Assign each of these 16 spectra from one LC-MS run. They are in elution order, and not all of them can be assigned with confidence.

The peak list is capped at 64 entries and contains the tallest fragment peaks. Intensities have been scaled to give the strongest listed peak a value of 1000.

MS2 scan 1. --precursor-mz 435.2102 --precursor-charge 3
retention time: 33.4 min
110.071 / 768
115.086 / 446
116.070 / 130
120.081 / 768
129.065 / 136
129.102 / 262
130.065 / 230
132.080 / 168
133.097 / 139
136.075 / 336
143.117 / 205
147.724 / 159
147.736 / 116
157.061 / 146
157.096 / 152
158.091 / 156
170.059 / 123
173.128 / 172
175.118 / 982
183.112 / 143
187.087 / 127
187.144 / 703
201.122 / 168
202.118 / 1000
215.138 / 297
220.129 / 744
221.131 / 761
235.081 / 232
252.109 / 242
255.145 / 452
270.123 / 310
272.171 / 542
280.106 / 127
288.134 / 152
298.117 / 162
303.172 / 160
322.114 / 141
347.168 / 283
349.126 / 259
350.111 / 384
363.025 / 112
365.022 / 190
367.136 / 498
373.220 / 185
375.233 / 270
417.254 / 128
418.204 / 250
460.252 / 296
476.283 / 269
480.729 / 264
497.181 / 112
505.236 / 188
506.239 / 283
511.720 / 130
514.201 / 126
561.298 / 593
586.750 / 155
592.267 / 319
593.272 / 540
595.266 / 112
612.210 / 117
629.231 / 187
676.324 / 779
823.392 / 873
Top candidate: LDNHFDTSTPR at M+1, probability 99%
Calculated monoisotopic mass: 1301.6000 Da | Explained intensity: 39% | Bonds covered: 9 of 10
Peaks accounted for:
  175.118 y1
  823.392 y7
  676.324 y6
  110.071 imm(H)
  120.081 imm(F)
  561.298 y5
  272.171 y2
  367.136 internal DNH
  255.145 y2-NH3
  460.252 y4
  480.729 y8++
  373.220 y3
  201.122 a2
  158.091 y1-NH3
  586.750 y10-NH3++
  514.201 internal DNHF
  595.266 y10++

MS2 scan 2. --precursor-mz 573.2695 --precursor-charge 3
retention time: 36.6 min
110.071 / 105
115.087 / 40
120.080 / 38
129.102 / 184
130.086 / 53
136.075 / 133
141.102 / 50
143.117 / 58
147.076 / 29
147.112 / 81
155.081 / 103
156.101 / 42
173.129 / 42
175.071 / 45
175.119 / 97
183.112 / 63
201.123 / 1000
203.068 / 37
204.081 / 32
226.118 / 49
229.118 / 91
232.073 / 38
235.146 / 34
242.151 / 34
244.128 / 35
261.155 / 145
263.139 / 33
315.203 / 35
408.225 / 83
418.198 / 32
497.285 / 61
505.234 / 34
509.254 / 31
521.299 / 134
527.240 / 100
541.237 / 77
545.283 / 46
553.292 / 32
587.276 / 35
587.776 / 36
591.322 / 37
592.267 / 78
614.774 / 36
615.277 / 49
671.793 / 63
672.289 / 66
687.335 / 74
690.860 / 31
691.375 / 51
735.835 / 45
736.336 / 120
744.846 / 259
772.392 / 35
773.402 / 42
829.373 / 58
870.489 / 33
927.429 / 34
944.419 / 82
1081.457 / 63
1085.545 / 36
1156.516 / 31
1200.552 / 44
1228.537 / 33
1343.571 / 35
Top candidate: DIDSINDRNEHFNK at M+1, probability 99%
Calculated monoisotopic mass: 1715.7863 Da | Explained intensity: 53% | Bonds covered: 7 of 13
Peaks accounted for:
  201.123 a2
  744.846 y12++
  129.102 y1-H2O
  261.155 y2
  736.336 y12-NH3++
  110.071 imm(H)
  229.118 b2
  408.225 y3
  147.112 y1
  687.335 y11++
  130.086 y1-NH3
  545.283 y4
  735.835 y12-H2O++
  175.071 internal DS-CO
  120.080 imm(F)
  203.068 internal DS
  587.776 y9++ isotope
  587.276 y9++
  244.128 y2-NH3
  927.429 y7-NH3
  1156.516 y9-NH3

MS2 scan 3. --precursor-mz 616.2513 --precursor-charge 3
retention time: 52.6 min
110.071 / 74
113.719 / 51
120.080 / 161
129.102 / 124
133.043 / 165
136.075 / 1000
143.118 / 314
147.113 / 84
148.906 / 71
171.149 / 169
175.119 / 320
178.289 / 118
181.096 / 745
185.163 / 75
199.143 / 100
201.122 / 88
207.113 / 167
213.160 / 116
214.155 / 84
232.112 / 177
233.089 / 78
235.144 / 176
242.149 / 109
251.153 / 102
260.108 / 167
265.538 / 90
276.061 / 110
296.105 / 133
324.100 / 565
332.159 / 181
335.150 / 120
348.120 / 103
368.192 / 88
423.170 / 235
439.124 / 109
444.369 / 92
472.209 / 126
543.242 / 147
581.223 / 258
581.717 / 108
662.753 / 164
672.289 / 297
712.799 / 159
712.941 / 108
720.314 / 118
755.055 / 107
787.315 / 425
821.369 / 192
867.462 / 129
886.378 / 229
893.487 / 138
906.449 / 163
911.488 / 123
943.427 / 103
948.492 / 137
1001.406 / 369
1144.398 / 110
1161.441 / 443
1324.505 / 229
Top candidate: YC[Carbamidomethyl]VVYC[Carbamidomethyl]DVDEAHC[Carbamidomethyl]R at M+1, probability 99%
Calculated monoisotopic mass: 1844.7280 Da | Explained intensity: 56% | Bonds covered: 12 of 13
Peaks accounted for:
  136.075 imm(Y)
  324.100 b2
  1161.441 y9
  787.315 y6
  1001.406 y8
  175.119 y1
  672.289 y5
  581.223 y9++
  423.170 b3
  1324.505 y10
  886.378 y7
  232.112 internal C[Carbamidomethyl]V-CO
  171.149 internal VV-CO
  260.108 internal C[Carbamidomethyl]V
  133.043 imm(C(cam))
  662.753 y10++
  543.242 y4
  296.105 a2
  472.209 y3
  335.150 y2
  1144.398 y9-NH3
  439.124 internal YC[Carbamidomethyl]D
  199.143 internal VV
  110.071 imm(H)

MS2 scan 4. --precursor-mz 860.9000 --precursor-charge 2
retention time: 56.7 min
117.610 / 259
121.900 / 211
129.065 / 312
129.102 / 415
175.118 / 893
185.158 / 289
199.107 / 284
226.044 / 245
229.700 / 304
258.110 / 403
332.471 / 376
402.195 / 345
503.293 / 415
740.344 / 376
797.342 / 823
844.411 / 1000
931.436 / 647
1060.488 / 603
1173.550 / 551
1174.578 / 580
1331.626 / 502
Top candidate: AGEMGTLESPEDQSIR at M+1, probability 99%
Calculated monoisotopic mass: 1718.7781 Da | Explained intensity: 54% | Bonds covered: 9 of 15
Peaks accounted for:
  844.411 y7
  175.118 y1
  931.436 y8
  1060.488 y9
  1173.550 y10
  1331.626 y12
  503.293 y4
  258.110 b3
  129.065 b2

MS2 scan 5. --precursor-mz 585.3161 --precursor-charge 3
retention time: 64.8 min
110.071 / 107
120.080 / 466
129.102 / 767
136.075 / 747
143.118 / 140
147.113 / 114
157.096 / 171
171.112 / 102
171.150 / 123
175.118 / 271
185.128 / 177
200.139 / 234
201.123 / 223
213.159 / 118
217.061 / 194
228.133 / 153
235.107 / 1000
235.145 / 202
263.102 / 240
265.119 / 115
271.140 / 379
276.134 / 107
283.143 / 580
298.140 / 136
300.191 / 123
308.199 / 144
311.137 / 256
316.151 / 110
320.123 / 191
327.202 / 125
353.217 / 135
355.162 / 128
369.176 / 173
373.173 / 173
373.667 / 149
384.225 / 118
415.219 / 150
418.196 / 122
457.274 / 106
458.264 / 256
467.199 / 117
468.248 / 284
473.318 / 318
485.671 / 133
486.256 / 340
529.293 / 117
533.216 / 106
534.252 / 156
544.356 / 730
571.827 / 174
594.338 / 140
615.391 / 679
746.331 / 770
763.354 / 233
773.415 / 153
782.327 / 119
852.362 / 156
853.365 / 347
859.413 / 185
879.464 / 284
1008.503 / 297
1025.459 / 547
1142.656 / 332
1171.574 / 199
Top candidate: DFGYKPTTDLAAGLRK at M+1, probability 99%
Calculated monoisotopic mass: 1751.9206 Da | Explained intensity: 42% | Bonds covered: 8 of 15
Peaks accounted for:
  235.107 a2
  129.102 y1-H2O
  136.075 imm(Y)
  544.356 y5
  615.391 y6
  1025.459 b9
  120.080 imm(F)
  1142.656 y11
  473.318 y4
  263.102 b2
  200.139 y3-NH3++
  320.123 b3
  571.827 y11++
  308.199 y6++
  327.202 internal KPT
  147.113 y1

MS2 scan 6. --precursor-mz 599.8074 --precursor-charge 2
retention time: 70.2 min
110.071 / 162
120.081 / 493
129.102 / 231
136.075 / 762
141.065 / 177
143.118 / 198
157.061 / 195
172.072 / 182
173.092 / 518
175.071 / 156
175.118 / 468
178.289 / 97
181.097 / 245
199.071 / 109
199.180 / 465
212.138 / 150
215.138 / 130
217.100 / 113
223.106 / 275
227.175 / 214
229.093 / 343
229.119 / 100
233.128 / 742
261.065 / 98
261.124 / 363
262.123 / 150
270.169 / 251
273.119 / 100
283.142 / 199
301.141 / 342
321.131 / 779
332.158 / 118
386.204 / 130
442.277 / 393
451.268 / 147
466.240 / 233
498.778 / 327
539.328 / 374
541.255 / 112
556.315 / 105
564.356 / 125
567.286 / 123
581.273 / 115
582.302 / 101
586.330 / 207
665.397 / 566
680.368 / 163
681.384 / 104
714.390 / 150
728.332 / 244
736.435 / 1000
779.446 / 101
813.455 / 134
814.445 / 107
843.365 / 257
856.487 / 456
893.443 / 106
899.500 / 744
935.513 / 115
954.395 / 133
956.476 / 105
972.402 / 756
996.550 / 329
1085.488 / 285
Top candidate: SDPYATIYIR, probability 99%
Calculated monoisotopic mass: 1197.6030 Da | Explained intensity: 27% | Bonds covered: 7 of 9
Peaks accounted for:
  736.435 y6
  136.075 imm(Y)
  899.500 y7
  665.397 y5
  175.118 y1
  996.550 y8
  498.778 y8++
  175.071 a2
  451.268 y3
  564.356 y4
  332.158 internal PYA

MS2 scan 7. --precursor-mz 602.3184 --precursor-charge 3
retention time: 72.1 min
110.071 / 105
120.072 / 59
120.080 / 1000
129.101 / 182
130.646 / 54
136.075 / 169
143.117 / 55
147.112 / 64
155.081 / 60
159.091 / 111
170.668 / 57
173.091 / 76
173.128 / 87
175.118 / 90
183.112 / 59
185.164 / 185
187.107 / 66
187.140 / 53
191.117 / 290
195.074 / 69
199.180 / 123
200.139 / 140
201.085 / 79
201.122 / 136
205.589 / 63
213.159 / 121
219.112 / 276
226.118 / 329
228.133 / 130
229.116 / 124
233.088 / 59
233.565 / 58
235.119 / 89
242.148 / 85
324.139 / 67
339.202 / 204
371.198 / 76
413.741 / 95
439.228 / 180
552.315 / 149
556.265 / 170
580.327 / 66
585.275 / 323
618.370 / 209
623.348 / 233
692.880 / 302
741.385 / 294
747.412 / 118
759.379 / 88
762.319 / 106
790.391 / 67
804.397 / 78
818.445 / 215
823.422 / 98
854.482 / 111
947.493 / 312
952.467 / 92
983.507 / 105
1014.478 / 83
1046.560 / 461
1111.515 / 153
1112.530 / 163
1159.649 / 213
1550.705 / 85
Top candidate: FASNPQIVEAEFARPK at M+1, probability 98%
Calculated monoisotopic mass: 1802.9315 Da | Explained intensity: 44% | Bonds covered: 9 of 15
Peaks accounted for:
  120.080 imm(F)
  1046.560 y9
  947.493 y8
  692.880 y12++
  741.385 y13-NH3++
  191.117 a2
  219.112 b2
  818.445 y7
  1159.649 y10
  618.370 y5
  339.202 internal PQI
  129.101 y1-H2O
  747.412 y6
  580.327 y10++
  147.112 y1

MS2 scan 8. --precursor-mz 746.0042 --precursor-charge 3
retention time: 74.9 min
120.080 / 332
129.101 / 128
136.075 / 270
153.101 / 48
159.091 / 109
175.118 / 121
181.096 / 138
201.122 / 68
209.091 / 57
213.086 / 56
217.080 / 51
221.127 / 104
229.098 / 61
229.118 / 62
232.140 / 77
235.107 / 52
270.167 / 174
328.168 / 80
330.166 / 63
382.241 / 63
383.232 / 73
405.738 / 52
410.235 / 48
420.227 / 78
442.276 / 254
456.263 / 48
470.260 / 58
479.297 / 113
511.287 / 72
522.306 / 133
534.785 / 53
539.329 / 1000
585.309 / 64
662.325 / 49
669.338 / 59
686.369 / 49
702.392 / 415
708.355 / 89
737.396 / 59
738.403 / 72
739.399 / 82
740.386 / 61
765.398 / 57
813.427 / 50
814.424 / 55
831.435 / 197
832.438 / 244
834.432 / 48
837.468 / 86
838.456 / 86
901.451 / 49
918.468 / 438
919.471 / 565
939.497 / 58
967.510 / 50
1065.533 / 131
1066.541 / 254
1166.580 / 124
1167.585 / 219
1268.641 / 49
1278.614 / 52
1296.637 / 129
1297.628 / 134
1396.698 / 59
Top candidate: WC[Carbamidomethyl]SC[Carbamidomethyl]NIFSTQDH[Carbamidomethyl]AAAAIAR, probability 35%; else something unlisted, probability 65%
Peaks accounted for:
  120.080 imm(F)
  175.118 y1
  159.091 imm(W)
  708.355 y13++
  837.468 y8
  1268.641 y12

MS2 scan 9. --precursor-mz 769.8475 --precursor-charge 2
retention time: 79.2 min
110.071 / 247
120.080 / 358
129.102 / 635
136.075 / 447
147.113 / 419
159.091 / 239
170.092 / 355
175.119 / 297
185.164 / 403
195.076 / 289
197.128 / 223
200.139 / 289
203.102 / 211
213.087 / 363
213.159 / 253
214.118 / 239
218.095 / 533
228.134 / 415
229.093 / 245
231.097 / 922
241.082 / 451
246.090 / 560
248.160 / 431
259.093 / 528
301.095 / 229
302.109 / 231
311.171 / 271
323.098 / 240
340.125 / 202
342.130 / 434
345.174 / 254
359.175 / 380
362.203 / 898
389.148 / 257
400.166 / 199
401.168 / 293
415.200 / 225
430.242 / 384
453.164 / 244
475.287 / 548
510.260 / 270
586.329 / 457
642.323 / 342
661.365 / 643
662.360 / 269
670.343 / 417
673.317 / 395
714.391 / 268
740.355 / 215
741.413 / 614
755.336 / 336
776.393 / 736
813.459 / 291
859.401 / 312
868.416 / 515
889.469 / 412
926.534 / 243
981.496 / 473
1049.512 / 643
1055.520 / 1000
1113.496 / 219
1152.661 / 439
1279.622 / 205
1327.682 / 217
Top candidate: EETEC[Carbamidomethyl]LDWLNTK at M+1, probability 99%
Calculated monoisotopic mass: 1536.6766 Da | Explained intensity: 35% | Bonds covered: 9 of 11
Peaks accounted for:
  231.097 a2
  362.203 y3
  776.393 y6
  1049.512 y8
  661.365 y5
  129.102 y1-H2O
  475.287 y4
  259.093 b2
  241.082 b2-H2O
  342.130 b3-H2O
  248.160 y2
  147.113 y1
  889.469 y7
  389.148 internal C[Carbamidomethyl]LD
  345.174 y3-NH3
  159.091 imm(W)
  415.200 internal LDW

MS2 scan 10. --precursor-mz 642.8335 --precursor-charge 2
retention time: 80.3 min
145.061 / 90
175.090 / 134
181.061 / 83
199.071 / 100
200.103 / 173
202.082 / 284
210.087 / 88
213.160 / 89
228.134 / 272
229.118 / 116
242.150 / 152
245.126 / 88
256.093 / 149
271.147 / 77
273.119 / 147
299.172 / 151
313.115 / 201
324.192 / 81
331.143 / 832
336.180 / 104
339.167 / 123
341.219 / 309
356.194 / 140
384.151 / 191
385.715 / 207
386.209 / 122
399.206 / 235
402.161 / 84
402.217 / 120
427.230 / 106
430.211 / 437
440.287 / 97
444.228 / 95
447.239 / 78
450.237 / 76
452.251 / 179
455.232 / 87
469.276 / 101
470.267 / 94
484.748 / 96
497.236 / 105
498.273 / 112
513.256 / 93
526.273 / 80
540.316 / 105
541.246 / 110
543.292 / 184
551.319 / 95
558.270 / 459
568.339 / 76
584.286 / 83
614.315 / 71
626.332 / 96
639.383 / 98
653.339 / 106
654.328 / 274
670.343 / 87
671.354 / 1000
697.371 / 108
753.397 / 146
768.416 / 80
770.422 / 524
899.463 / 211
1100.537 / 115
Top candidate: no reliable match

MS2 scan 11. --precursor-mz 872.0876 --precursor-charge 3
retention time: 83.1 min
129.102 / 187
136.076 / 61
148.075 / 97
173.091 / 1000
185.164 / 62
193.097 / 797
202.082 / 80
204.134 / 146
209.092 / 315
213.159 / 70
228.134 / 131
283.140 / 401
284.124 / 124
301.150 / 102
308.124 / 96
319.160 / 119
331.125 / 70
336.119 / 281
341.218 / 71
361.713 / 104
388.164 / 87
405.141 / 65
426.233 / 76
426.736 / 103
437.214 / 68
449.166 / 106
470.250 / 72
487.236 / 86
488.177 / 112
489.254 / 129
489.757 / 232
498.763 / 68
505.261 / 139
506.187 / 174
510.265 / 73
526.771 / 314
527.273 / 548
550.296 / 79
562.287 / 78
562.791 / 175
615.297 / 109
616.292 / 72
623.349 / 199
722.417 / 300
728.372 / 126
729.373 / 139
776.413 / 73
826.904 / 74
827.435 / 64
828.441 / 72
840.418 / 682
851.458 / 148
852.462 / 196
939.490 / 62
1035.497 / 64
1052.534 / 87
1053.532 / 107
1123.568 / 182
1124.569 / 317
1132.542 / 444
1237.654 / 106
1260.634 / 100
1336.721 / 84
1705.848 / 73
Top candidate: [Carbamidomethyl]-YDSTLGIFDADVKPSGDSALSVDGK, probability 35%; else something unlisted, probability 65%
Peaks accounted for:
  193.097 a1
  1132.542 y12
  336.119 b2
  129.102 y1-H2O
  506.187 b4-H2O
  204.134 y2
  505.261 y5
  319.160 y3
  449.166 internal FDAD
  301.150 y3-H2O
  1260.634 y13
  308.124 a2
  776.413 y8
  331.125 internal GDSA
  437.214 y9-H2O++
  405.141 b3-H2O
  1035.497 y11
  136.076 imm(Y)

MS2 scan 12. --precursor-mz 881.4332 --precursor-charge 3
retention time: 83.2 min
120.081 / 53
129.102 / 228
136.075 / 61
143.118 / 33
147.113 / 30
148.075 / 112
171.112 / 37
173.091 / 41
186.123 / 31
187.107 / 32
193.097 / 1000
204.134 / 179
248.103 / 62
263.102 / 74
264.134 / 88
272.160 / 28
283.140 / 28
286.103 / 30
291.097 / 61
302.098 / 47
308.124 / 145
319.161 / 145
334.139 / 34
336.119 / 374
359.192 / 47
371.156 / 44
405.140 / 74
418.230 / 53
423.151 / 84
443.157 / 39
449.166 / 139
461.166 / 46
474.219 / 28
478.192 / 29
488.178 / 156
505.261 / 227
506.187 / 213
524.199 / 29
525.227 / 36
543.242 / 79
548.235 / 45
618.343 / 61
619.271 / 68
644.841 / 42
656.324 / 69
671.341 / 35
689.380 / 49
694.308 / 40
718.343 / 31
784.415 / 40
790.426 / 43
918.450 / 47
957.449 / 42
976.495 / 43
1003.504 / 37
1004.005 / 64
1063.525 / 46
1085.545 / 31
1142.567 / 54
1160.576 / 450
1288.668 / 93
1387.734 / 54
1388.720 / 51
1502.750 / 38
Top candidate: [Carbamidomethyl]-YDSTLGIFDADVKPSGETAISVDGK, probability 70%; else something unlisted, probability 30%
Peaks accounted for:
  193.097 a1
  1160.576 y12
  336.119 b2
  129.102 y1-H2O
  505.261 y5
  506.187 b4-H2O
  204.134 y2
  319.161 y3
  308.124 a2
  449.166 internal FDAD
  1288.668 y13
  423.151 b3
  543.242 internal PSGETA
  405.140 b3-H2O
  263.102 internal FD
  619.271 b5-H2O
  1004.005 y20++ isotope
  618.343 y6
  136.075 imm(Y)
  1142.567 y12-H2O
  1387.734 y14
  120.081 imm(F)
  418.230 y4
  689.380 y7
  302.098 internal DAD
  918.450 y18++
  359.192 internal STLG
  1063.525 y11
  371.156 internal PSGE
  790.426 y8
  976.495 y10
  644.841 y13++
  173.091 internal TA
  694.308 b6
  1502.750 y15
  171.112 internal LG
  1003.504 y20++
  334.139 internal FDA
  143.118 internal LG-CO
  187.107 y2-NH3
  186.123 y2-H2O
  147.113 y1
  524.199 b4
  272.160 internal TLG

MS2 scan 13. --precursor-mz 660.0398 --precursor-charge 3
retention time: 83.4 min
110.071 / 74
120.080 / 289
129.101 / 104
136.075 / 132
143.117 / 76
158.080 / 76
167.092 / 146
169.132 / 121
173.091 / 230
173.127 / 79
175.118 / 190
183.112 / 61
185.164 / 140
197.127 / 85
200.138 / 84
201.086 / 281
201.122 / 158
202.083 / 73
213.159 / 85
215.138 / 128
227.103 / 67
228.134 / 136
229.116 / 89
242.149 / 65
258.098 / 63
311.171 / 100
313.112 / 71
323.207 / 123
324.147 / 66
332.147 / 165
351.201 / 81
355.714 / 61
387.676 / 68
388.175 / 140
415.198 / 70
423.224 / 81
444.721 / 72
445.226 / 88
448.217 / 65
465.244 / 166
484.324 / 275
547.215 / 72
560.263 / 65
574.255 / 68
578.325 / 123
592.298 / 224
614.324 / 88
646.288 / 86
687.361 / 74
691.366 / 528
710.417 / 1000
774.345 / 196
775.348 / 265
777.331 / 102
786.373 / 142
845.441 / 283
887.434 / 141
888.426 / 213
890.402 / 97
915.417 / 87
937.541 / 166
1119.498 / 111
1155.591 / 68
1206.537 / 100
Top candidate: [Carbamidomethyl]-HHLFVPGPVNIPEPVIR, probability 25%; else HH[Carbamidomethyl]LFVPGPVNIPEPVIR, probability 25%; else H[Carbamidomethyl]HLFVPGPVNIPEPVIR, probability 20%; else something unlisted, probability 30%
The fragments leave the site open.
Peaks accounted for under the best match:
  710.417 y6
  691.366 b5
  120.080 imm(F)
  845.441 b7
  484.324 y4
  592.298 b4
  175.118 y1
  937.541 y8
  465.244 internal PGPVN
  332.147 b2
  167.092 a1
  185.164 internal VI-CO
  228.134 internal NI
  578.325 internal PGPVNI
  169.132 internal VP-CO
  311.171 internal PVN
  445.226 b3
  197.127 internal VP
  213.159 internal VI
  200.138 internal NI-CO
  423.224 b7++
  351.201 internal VPGP
  110.071 imm(H)
  1155.591 b10
  227.103 internal PE
  355.714 y6++

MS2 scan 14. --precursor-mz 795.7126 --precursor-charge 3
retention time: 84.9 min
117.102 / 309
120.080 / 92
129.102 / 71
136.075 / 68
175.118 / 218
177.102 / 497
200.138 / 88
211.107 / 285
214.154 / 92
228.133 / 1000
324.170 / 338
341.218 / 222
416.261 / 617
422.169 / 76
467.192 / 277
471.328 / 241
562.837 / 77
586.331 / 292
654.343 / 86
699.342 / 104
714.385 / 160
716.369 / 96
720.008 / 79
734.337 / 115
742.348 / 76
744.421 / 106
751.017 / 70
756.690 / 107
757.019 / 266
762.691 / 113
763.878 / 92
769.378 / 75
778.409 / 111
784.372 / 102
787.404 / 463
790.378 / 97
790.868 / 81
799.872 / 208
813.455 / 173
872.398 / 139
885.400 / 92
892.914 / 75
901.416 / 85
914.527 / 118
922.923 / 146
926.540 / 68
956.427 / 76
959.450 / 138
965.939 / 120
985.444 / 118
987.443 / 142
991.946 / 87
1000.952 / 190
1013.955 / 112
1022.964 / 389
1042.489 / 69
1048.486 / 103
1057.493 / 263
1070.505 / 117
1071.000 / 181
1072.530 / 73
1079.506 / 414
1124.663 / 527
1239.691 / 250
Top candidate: unknown

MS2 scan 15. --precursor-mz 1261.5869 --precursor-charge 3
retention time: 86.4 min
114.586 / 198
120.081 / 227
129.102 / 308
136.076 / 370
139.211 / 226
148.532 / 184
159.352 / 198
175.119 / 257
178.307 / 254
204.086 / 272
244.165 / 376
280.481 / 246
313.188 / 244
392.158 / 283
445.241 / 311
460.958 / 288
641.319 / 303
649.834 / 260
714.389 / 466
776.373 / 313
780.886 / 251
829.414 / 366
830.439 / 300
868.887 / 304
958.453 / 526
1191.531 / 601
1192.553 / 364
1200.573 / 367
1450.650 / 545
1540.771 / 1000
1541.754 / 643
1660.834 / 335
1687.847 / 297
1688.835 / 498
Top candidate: ARPLFEDEGPSVIEFPGDC[Carbamidomethyl]TIC[Carbamidomethyl]VNTSDDTLSNPK at M+2, probability 90%
Calculated monoisotopic mass: 3779.7295 Da | Explained intensity: 47% | Bonds covered: 10 of 33
Peaks accounted for:
  1540.771 b14
  1191.531 y11
  1450.650 y13
  958.453 b8
  714.389 b6
  244.165 y2
  829.414 b7
  445.241 y4
  129.102 y1-H2O
  641.319 b12-NH3++
  1687.847 b15
  649.834 b12++
  120.081 imm(F)

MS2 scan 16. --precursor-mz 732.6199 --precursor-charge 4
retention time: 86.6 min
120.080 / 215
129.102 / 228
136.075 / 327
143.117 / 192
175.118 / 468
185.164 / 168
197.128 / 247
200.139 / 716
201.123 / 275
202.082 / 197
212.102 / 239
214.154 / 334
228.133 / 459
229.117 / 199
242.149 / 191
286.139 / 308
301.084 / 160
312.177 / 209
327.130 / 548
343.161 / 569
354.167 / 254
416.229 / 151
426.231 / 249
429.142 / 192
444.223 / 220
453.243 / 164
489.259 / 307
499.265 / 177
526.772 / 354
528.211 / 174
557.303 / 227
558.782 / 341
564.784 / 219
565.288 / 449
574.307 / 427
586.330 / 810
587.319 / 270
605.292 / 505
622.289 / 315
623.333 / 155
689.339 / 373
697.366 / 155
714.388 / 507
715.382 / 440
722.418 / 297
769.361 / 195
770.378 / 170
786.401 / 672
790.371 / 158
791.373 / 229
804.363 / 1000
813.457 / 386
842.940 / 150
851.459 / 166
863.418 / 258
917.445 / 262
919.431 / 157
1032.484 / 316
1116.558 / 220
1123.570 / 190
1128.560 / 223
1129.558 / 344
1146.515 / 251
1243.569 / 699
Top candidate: [Carbamidomethyl]-GLDIPHVAHVVNFDLPNDIDDYVHR, probability 30%; else something unlisted, probability 70%
Peaks accounted for:
  804.363 y6
  200.139 a2
  1243.569 y10
  786.401 b14++
  343.161 b3
  327.130 internal PND
  175.118 y1
  228.133 b2
  574.307 y4
  689.339 y5
  136.075 imm(Y)
  622.289 y10++
  917.445 y7
  1146.515 y9
  120.080 imm(F)
  312.177 y2
  499.265 b9++
  842.940 b15++

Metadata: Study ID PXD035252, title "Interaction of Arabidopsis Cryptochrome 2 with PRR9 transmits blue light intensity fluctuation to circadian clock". The sample is from Arabidopsis thaliana. Two-week-old PRR9:PRR9-GFP seedlings, 5 h blue light; GFP-Trap immunoprecipitation, on-bead trypsin digestion; 20 cm EASY-Spray C18 nanoLC, 75 min gradient; Orbitrap Fusion Lumos DDA with HCD; Proteome Discoverer 2.4 with phosphorylation as variable modification. Conditions of this sample: genotype: PRR9:PRR9-GFP transgenic; material: seedlings; treatment: blue light 40 µmol m-2 s-1; time: 5 h blue light from ZT0 (ZT5); medium: MS medium with 3% sucrose; extract: GFP-Trap immunoprecipitation of PRR9-GFP, on-bead trypsin digest. The peptides result from digestion with trypsin. Note that the data were acquired on Orbitrap Fusion Lumos with HCD fragmentation.